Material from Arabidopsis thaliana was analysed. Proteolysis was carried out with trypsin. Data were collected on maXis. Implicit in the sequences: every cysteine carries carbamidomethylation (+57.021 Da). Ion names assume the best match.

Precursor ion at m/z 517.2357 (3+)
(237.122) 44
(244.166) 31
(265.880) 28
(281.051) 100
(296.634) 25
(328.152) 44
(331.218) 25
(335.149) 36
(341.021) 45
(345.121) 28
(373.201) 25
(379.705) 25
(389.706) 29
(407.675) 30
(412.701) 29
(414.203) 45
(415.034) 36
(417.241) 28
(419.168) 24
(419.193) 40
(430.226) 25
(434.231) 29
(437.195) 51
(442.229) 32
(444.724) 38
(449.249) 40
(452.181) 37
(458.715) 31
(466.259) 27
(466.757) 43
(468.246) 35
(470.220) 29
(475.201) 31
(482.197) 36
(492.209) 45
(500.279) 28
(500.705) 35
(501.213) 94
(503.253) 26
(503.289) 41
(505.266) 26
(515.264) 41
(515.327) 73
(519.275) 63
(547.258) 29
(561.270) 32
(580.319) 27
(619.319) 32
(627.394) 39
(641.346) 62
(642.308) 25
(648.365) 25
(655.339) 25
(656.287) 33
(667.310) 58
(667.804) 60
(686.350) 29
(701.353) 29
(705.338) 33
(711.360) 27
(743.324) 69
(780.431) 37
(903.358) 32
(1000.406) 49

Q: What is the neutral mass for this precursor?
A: 1548.685 Da, where the mass equals 3 times (m/z − 1.00728).

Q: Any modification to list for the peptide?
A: Negative.

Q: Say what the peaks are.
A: 237.122 = a2; 335.149 = y2; 419.193 = b4-H2O; 437.195 = b4; 452.181 = y7(2+); 500.705 = y8(2+); 656.287 = y5; 743.324 = y6; 903.358 = y7; 1000.406 = y8

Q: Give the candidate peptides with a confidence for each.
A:
* TYATIPCSSPHCR - 0.99